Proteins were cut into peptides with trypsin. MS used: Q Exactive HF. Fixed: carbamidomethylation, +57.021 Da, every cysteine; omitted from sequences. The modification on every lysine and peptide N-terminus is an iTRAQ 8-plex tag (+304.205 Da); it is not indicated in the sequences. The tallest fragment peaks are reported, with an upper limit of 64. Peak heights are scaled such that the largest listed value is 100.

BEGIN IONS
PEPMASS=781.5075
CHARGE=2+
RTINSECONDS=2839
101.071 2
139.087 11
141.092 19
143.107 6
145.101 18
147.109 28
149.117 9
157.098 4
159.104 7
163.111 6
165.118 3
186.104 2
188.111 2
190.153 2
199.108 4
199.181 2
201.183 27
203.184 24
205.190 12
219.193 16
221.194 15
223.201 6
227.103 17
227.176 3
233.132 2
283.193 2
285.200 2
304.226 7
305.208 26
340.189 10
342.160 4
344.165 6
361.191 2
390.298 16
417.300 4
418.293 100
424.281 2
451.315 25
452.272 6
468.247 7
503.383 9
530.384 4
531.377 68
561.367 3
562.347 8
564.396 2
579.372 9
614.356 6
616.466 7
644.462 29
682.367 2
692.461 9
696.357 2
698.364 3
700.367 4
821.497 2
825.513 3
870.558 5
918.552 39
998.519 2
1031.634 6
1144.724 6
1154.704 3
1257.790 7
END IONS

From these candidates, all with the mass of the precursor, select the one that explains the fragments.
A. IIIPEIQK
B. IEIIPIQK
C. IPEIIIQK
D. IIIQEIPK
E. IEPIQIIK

A, namely IIIPEIQK. b and y ions matched to peaks: 11 for A, 6 for B, 6 for C, 7 for D and 4 for E.

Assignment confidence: 0.99
Assignments: y1 451.315, y2 579.372, y3 692.461, y4 821.497, y5 918.552, y6 1031.634, y7 1144.724, b1 418.293, b2 531.377, b3 644.462, b5 870.558, y2-H2O 561.367, y2-NH3 562.347, a1 390.298, a2 503.383, a3 616.466, int. PE-CO 199.108, int. II-CO 199.181, int. PE 227.103, int. II 227.176, Q immonium 101.071, cleaved tag 305.208